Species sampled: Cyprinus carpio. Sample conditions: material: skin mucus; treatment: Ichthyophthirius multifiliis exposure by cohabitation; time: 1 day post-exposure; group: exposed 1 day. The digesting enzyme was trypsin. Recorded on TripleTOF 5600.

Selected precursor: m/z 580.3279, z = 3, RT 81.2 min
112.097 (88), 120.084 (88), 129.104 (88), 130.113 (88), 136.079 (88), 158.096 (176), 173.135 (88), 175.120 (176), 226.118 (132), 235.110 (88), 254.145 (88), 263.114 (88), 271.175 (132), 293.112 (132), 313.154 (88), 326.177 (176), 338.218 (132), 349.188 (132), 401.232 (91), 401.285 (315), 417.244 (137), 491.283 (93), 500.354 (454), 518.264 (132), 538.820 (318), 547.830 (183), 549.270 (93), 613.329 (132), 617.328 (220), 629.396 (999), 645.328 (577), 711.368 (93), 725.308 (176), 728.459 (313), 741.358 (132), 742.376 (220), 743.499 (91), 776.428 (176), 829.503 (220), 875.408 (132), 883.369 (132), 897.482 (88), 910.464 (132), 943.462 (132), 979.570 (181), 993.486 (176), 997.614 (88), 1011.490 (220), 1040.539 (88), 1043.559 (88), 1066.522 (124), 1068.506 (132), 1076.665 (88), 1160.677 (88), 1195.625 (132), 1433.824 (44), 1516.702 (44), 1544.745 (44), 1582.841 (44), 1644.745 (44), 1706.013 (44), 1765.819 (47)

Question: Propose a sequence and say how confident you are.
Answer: GPVEYVPPATVEVLLR
Reliability: 99%

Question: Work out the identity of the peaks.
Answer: 629.40 y5; 645.33 b6; 500.35 y4; 538.82 y10-H2O^2; 401.29 y3; 728.46 y6; 829.50 y7; 617.33 a6; 742.38 b7; 547.83 y10^2; 175.12 y1; 993.49 b10-H2O; 271.18 y2-NH3; 293.11 internal EY; 910.46 b9; 254.15 b3; 997.61 y9; 1076.67 y10-H2O

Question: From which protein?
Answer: Major vault protein (A0A8C1TY71), residues 383 to 398; number of other genes with the same peptide: 12.